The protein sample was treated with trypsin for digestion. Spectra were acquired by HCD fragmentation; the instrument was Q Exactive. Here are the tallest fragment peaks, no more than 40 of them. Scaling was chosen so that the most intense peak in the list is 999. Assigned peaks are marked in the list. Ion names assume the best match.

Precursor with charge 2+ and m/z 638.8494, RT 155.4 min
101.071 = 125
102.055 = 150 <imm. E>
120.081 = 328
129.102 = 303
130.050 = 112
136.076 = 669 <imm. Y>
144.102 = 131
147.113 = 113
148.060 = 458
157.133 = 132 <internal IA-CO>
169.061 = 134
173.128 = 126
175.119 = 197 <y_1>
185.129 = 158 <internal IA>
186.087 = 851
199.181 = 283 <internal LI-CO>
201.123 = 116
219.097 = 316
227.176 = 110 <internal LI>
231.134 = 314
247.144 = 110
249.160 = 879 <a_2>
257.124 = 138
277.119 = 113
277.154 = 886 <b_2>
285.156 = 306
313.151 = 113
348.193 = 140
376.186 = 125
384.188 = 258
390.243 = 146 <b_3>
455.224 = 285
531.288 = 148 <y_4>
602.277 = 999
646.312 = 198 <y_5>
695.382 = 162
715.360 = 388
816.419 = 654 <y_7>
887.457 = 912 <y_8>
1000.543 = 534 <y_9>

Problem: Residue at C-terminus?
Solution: R, that is, arginine.

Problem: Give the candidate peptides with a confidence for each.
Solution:
1) YLIAGIDEINR: high, 90%
2) YLIAGLDEINR: very low, 10%
The I/L forms fit the peaks equally well.